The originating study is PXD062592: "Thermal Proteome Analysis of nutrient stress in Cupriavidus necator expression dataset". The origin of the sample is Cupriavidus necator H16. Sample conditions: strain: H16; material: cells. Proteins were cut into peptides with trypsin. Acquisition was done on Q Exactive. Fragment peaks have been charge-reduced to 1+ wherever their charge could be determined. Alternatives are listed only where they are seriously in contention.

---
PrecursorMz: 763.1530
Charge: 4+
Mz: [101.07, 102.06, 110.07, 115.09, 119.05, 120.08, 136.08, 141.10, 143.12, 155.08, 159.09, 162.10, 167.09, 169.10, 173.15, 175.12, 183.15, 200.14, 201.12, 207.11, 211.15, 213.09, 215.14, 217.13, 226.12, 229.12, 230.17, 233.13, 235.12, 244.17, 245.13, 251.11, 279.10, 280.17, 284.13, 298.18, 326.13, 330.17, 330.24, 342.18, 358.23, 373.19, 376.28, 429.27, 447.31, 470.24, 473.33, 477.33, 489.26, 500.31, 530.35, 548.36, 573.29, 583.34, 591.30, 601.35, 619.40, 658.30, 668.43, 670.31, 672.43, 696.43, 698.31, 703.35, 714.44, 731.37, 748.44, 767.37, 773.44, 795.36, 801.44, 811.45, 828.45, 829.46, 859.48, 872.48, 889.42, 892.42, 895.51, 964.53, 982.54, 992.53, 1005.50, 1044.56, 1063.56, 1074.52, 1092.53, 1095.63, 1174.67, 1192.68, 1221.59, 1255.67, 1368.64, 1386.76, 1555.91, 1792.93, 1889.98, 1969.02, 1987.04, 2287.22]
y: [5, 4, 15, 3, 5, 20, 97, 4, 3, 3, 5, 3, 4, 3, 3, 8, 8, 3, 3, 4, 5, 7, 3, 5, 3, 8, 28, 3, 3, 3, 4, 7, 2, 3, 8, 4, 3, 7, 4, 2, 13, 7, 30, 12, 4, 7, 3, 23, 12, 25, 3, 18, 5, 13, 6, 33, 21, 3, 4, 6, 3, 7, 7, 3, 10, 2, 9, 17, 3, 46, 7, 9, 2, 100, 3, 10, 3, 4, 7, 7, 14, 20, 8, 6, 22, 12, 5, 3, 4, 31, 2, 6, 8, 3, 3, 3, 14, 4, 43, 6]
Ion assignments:
y1	376.28
y2	477.33
y3	548.36
y4	619.40
y5	748.44
y6	895.51
y7	982.54
y8	1095.63
y9	1192.68
y11	1386.76
y14	1792.93
y15	1889.98
y16	1987.04
b1	358.23
b2	429.27
b3	500.31
b4	601.35
b5	714.44
b6	829.46
b7	992.53
b8	1063.56
y3-H2O	530.35
y7-H2O	964.53
y9-H2O	1174.67
y16-H2O	1969.02
b4-H2O	583.34
b5-H2O	696.43
b6-H2O	811.45
a1	330.24
int AP-CO	141.10
int AP	169.10
int PL-CO	183.15
int LS	201.12
int PL	211.15
int TL	215.14
int PF-CO	217.13
int LD	229.12
int HP	235.12
int PF	245.13
int DY-CO	251.11
int DY	279.10
int PLS-H2O	280.17
int PLS	298.18
int MGH	326.13
int TLD	330.17
int PPF	342.18
int PFQ	373.19
int PPFQ	470.24
int PPFQMG	658.30
int PFQMGH	698.31
Imm-Q	101.07
Imm-E	102.06
Imm-H	110.07
Imm-F	120.08
Imm-Y	136.08
tag ion	230.17
Top candidate: (+229.16)-QAATLDYAPPFQMGHPLSFEAATK(+229.16) (confidence 99%)
Theoretical neutral mass: 3048.5785 Da | Explained intensity: 74% | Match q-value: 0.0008 | Source protein: Aspartate aminotransferase family protein (aptA, Q0KEZ8)